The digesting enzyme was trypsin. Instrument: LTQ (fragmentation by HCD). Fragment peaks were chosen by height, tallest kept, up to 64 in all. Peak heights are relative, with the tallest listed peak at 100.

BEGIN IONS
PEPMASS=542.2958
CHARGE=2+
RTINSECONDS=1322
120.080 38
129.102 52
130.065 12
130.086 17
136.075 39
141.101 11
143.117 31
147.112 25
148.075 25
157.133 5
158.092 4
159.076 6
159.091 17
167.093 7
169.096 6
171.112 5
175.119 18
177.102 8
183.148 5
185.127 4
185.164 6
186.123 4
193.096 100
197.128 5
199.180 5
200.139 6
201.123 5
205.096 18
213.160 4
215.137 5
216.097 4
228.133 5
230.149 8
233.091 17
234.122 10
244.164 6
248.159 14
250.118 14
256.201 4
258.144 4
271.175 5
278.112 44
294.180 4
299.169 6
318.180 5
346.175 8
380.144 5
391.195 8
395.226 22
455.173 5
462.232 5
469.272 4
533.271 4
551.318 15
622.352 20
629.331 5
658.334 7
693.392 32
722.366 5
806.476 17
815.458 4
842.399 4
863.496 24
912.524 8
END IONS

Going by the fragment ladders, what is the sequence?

The precursor, m/z 542.2958 with charge state 2+, has neutral mass 1082.577 Da.

From the C-terminus, the y series, with water plus one proton (19.018) as its origin:
y1 147.112: +128.094 = K
y2 248.159: +101.047 = T
y3 395.226: +147.067 = F
y ion 551.318: +156.092 = a gap that fits R, or G + V (order open)
y ion 622.352: +71.034 = A
y ion 693.392: +71.040 = A
y ion 806.476: +113.084 = L/I
y ion 863.496: +57.020 = G
From the last y ion up to MH+: 220.09 = Y with the terminal +57.02

In the b series, reading runs from the N-terminus and begins at a proton (1.007):
b2 278.112: +277.105 = a gap that fits N + Y (order open)
b3 391.195: +113.083 = L/I
b4 462.232: +71.037 = A
b5 533.271: +71.039 = A

These steps get as far as [Carbamidomethyl]-YGLAA<gap 156.092>FTK, leaving the gaps open. L = Leu or Ile.

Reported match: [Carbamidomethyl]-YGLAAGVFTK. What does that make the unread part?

156.092 = GV (calculated 156.090)
Calculated mass 1082.576 Da; observed 1082.577 Da.

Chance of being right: 0.85
Assignments: 120.080: immonium F; 129.102: y1-H2O; 130.086: y1-NH3; 136.075: immonium Y; 143.117: int. GL-CO; 147.112: y1; 157.133: int. LA-CO; 171.112: int. GL; 185.127: int. LA; 193.096: a1; 228.133: int. AGV; 230.149: y2-H2O; 248.159: y2; 250.118: a2; 278.112: b2; 299.169: int. AAGV; 391.195: b3; 395.226: y3; 462.232: b4; 533.271: b5; 551.318: y5; 622.352: y6; 693.392: y7; 806.476: y8; 863.496: y9